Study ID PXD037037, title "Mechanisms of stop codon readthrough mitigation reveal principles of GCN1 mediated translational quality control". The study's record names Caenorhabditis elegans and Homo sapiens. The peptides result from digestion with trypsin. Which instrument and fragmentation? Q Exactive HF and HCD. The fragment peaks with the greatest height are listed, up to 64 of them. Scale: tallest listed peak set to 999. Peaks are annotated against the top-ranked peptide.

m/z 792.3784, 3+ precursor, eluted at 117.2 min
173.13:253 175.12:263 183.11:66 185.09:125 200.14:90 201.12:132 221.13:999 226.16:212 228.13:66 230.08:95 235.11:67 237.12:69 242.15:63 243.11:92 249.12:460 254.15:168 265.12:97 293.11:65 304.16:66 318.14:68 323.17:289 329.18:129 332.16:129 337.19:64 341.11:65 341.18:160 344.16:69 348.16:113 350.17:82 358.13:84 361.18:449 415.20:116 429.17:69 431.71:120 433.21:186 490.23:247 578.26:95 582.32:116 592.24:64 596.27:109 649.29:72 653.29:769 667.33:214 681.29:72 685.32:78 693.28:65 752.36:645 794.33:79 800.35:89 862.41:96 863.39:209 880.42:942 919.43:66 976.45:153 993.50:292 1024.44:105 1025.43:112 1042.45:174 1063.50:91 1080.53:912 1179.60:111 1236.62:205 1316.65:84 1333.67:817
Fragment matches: y1 (175.12), y2 (304.16), y3 (361.18), y4 (490.23), y5 (653.29), y6 (752.36), y7 (880.42), y8 (993.50), y9 (1080.53), y10 (1179.60), y11 (1236.62), y12 (1333.67), b2 (249.12), b3 (350.17), b6 (685.32), b7 (800.35), b9 (1042.45), y3-NH3 (344.16), y5-H2O^2 (318.14), y7-H2O (862.41), y7-NH3 (863.39), y7-H2O^2 (431.71), y9-NH3 (1063.50), y12-NH3 (1316.65), b3-H2O (332.16), b4-H2O (433.21), b5-H2O (596.27), b9-H2O (1024.44), b9-NH3 (1025.43), a2 (221.13), internal SI-CO (173.13), internal SI-H2O (183.11), internal QV-CO (200.14), internal SI (201.12), internal QV (228.13), internal DN (230.08), internal YA (235.11), internal TY-CO (237.12), internal IQ (242.15), internal NQ (243.11), internal PGV (254.15), internal TY (265.12), internal YE (293.11), internal SIQ (329.18), internal PGVS (341.18), internal DNQ (358.13), internal ADNQ (429.17), internal PGVSIQ (582.32)
Ranked matches:
  TFTTYADNQPGVSIQVYEGER, probability 99%
Elemental formula: C104H155N27O37 | Calculated mass: 2374.1077 Da | Intensity explained: 85% | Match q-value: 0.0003 | Precursor neutral mass: 2374.113 Da | Order not fixed by the main ion series: T1-F2, T4-A6, N8-Q9